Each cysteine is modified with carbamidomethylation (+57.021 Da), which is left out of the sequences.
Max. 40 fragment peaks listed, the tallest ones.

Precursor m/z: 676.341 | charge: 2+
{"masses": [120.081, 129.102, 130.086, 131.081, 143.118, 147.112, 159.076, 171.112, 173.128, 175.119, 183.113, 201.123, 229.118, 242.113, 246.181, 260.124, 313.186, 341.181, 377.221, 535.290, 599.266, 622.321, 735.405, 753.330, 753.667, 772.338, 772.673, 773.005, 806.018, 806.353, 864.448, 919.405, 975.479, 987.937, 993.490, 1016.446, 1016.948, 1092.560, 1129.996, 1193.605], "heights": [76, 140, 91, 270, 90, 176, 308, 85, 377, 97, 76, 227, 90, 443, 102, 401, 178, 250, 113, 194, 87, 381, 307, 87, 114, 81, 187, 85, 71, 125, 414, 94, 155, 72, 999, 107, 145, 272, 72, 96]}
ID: SATVEELSGTMVK (confidence 99%)
PTMs: none; Chemical formula: C56H98N14O22S; Calculated monoisotopic mass: 1350.6701 Da; Share of listed intensity explained: 75%; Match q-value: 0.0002; Protein: Phosphotriesterase-related protein-like (LOC116288814, A0A6P8H7Q8); Neutral mass: 1350.667 Da; Order taken from the database: S1-A2, G9-T10
Annotated peaks: 129.102 -> y1-H2O; 130.086 -> y1-NH3; 131.081 -> a2; 147.112 -> y1; 159.076 -> b2; 173.128 -> internal TV-CO; 183.113 -> internal TV-H2O; 201.123 -> internal TV; 229.118 -> internal VE; 242.113 -> b3-H2O; 246.181 -> y2; 260.124 -> b3; 341.181 -> b4-H2O; 377.221 -> y3; 535.290 -> y5; 599.266 -> b6-H2O; 622.321 -> y6; 735.405 -> y7; 864.448 -> y8; 993.490 -> y9; 1092.560 -> y10; 1193.605 -> y11

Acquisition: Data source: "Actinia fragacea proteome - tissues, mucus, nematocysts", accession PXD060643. Species sampled: Actinia fragacea. Sample details: extract: SDT buffer protein extract, trypsin digest. Enzymatic digestion was performed using trypsin. What were the spectra measured on? Q Exactive HF.